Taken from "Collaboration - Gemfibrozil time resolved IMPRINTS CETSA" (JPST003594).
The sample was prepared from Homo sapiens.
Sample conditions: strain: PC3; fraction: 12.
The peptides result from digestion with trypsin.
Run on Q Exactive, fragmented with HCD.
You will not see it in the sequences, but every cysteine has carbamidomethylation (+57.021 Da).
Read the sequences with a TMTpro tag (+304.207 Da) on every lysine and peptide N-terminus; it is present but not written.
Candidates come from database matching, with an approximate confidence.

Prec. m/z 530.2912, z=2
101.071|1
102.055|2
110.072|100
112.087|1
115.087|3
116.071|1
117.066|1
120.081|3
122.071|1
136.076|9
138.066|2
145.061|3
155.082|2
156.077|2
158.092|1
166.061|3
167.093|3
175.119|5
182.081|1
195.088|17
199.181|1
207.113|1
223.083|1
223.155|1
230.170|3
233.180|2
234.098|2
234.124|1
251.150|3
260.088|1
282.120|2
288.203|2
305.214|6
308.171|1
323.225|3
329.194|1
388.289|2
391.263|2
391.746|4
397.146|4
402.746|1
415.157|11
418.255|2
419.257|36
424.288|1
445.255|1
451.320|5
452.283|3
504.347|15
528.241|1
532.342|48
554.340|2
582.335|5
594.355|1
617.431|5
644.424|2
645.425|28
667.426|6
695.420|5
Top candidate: NIIHGSD, probability 0.75 / anything else, probability 0.25
Assigned peaks: imm H = 110.072, b2 = 532.342, b1 = 419.257, b3 = 645.425, int(HG) = 195.088, a2 = 504.347, y4 = 415.157, tag ion = 305.214, a3 = 617.431, b4 2+ = 391.746, y4-H2O = 397.146, int(HG-CO) = 167.093, int(GS) = 145.061, int(IH) = 251.150, a1 = 391.263, int(HGS) = 282.120, int(IH-CO) = 223.155, int(GS-CO) = 117.066, int(IHG) = 308.171, y3-H2O = 260.088, y5 = 528.241